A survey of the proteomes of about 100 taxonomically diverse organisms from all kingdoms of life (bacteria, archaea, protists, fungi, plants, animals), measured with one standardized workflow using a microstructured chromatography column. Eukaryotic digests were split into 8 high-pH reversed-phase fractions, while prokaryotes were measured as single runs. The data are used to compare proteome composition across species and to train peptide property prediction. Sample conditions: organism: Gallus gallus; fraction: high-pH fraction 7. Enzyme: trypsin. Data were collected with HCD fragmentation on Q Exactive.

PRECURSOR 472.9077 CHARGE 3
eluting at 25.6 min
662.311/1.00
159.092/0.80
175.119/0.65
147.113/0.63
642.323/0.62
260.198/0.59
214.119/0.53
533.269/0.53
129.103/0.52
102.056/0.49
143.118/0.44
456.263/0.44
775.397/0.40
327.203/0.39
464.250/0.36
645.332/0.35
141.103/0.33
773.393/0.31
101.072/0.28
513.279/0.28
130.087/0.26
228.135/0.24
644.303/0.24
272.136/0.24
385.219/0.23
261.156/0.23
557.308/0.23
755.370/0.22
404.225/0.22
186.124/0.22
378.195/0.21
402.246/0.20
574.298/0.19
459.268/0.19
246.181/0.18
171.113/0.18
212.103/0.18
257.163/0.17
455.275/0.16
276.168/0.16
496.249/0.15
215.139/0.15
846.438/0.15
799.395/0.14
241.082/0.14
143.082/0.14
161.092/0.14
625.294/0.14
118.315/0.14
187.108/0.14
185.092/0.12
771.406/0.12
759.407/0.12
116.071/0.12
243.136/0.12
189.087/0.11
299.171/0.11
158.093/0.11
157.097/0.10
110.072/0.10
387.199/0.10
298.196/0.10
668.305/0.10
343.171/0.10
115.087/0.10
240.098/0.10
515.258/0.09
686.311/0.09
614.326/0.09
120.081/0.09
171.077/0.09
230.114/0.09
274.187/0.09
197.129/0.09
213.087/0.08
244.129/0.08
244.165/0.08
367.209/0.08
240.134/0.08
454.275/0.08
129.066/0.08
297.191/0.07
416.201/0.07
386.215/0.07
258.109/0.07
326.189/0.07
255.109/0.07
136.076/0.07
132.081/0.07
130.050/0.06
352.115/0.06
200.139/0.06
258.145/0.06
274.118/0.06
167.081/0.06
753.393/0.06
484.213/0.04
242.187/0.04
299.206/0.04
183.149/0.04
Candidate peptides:
- K[Carbamidomethyl]AQQELEEQTR (moderate)
- [Carbamidomethyl]-KAQQELEEQTR (very low)
Annotation for the first candidate: {"y1": 175.12, "y2": 276.17, "y3": 404.23, "y4": 533.27, "y5": 662.31, "y6": 775.40, "b2": 257.16, "b3": 385.22, "b4": 513.28, "b5": 642.32, "y1-17": 158.09, "y3-18": 386.22, "y3-17": 387.20, "y4-18": 515.26, "y5-18": 644.30, "b2-17": 240.13, "b3-18": 367.21, "b4-17": 496.25, "b5-17": 625.29, "a5": 614.33, "Imm-Q": 101.07, "Imm-E": 102.06}